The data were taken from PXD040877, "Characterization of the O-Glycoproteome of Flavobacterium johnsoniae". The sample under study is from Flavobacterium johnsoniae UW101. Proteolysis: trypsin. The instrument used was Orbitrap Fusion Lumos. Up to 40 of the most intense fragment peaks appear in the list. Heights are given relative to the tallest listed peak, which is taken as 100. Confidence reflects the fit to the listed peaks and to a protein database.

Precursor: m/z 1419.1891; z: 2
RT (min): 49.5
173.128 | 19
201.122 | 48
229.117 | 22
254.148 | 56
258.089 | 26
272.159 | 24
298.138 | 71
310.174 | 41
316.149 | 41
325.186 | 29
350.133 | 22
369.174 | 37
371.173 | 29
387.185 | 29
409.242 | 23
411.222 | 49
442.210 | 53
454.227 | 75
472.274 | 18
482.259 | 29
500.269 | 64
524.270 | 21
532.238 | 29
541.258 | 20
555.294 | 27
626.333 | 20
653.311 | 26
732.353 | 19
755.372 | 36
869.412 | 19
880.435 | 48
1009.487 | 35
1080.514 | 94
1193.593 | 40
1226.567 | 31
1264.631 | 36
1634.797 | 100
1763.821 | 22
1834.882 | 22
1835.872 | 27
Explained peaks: a(2) (201.12), b(2) (229.12), PGV internal (254.15), PC(+57.02) internal (258.09), SLA internal (272.16), b(3)-H2O (298.14), y(2) (310.17), b(3) (316.15), PGVA internal (325.19), PC(+57.02)L internal (371.17), y(3) (409.24), b(4)-H2O (411.22), PC(+57.02)LA internal (442.21), PGVAE internal (454.23), a(5) (472.27), b(5)-H2O (482.26), b(5) (500.27), y(4) (524.27), PC(+57.02)LAI internal (555.29), PC(+57.02)LAIA internal (626.33), y(5) (653.31), b(7)-H2O (732.35), y(7) (880.44), y(8) (1009.49), y(9) (1080.51), y(10) (1193.59), y(11) (1264.63), y(14) (1634.80), y(16) (1834.88), y(16) iso1 (1835.87)
Top candidate: DLSLAYSPGVAEPC(+57.02)LAIAENIEDVYK (secure)
Mass error: -7.2 ppm
Cleavages seen: 14 of 25
Residues the ladder does not order: D1-L2, L4-A5, Y6-V10, A11-E12, P13-L15, N20-I21, Y25-K26